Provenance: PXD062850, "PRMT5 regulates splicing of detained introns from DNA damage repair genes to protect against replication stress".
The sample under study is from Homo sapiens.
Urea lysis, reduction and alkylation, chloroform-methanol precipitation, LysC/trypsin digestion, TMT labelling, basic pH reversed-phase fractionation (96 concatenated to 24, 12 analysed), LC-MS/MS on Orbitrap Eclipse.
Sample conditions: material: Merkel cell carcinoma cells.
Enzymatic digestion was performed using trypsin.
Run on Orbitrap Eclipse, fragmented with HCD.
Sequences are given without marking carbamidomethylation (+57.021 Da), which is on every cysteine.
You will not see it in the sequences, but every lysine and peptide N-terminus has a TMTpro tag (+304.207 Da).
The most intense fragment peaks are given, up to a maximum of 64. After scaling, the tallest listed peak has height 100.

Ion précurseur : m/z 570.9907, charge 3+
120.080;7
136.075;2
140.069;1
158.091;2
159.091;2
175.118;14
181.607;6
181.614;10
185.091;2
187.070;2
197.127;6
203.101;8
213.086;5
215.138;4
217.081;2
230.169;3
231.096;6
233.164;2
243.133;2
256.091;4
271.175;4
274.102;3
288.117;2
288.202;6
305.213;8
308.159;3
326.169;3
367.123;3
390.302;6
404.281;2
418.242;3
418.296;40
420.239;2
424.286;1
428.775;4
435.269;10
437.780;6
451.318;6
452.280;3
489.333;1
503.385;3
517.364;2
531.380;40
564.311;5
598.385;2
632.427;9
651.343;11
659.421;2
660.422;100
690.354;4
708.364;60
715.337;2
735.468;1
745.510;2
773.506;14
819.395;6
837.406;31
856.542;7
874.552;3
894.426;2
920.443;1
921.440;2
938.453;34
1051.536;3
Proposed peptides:
- LLEITEGSEFLR - 99%
Molecular formula: C71[13C]7H128N16[15N]2O24
Error: -1.3 ppm
Explained intensity: 86%
Bonds covered: 11 of 11
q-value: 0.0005
Observed mass: 1709.950 Da
Ions assigned: {"175.118": "y1 +R", "288.202": "y2 +L", "435.269": "y3 +F", "564.311": "y4 +E", "651.343": "y5 +S", "708.364": "y6 +G", "837.406": "y7 +E", "938.453": "y8 +T", "1051.536": "y9 +I", "418.296": "b1 +L", "531.380": "b2 +L", "660.422": "b3 +E", "773.506": "b4 +I", "874.552": "b5 +T", "158.091": "y1-NH3", "271.175": "y2-NH3", "418.242": "y3-NH3", "690.354": "y6-H2O", "819.395": "y7-H2O", "920.443": "y8-H2O", "856.542": "b5-H2O", "390.302": "a1", "503.385": "a2", "632.427": "a3", "745.510": "a4", "187.070": "int(EG)", "197.127": "int(IT-H2O)", "203.101": "int(TE-CO)", "213.086": "int(TE-H2O)", "215.138": "int(IT)", "217.081": "int(SE)", "231.096": "int(TE)", "243.133": "int(LE)", "256.091": "int(EGS-H2O)", "274.102": "int(EGS)", "288.117": "int(TEG)", "120.080": "immonium F", "305.213": "intact tag"}